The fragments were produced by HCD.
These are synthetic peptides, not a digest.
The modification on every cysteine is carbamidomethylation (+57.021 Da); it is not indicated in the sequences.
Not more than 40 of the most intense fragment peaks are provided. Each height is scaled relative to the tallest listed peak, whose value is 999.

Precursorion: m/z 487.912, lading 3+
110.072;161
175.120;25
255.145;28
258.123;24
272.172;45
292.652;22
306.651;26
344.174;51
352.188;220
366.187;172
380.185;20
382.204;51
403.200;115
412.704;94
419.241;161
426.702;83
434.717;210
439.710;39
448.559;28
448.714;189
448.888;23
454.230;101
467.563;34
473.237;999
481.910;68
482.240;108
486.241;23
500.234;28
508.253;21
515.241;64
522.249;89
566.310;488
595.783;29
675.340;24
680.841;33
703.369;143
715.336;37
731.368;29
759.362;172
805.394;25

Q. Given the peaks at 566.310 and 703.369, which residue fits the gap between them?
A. Gap 137.059: histidine (H), residue mass 137.059.

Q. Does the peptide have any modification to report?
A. No.

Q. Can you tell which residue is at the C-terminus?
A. R, that is, arginine.

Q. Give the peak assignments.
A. [(175.120, "y1"), (272.172, "y2"), (419.241, "y3"), (566.310, "y4"), (703.369, "y5"), (352.188, "y5^2+"), (680.841, "y10^2+"), (454.230, "y10^3+"), (515.241, "b4"), (258.123, "b4^2+"), (306.651, "b5^2+"), (759.362, "b6"), (380.185, "b6^2+"), (448.714, "b7^2+"), (522.249, "b8^2+"), (595.783, "b9^2+"), (255.145, "y2-NH3"), (439.710, "b7-H2O^2+"), (481.910, "p-H2O^3+"), (482.240, "p-NH3^3+"), (731.368, "p^2+"), (110.072, "imm(H)")]

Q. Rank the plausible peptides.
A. TPRCPFHFFPR
ID confidence: 99%
Other possibilities: none